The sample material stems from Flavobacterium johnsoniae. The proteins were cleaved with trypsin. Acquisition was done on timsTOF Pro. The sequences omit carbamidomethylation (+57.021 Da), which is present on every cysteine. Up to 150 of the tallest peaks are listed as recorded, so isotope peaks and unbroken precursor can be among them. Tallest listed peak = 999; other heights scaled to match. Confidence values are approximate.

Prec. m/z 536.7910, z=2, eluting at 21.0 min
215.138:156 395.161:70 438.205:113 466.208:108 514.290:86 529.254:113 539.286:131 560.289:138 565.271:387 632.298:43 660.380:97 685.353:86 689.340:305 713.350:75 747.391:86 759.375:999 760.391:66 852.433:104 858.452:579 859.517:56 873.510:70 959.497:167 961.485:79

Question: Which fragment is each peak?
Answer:
560.29	y4
759.38	y6 +AQ
858.45	y7 +V
959.50	y8 +T
215.14	b2 +IT
466.21	AQEH internal

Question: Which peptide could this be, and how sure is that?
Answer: {"ITVAQEHFK": "99%"}

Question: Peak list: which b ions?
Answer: b2.

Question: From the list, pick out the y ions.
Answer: y4, y6, y7 and y8.

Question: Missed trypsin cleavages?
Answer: There are none.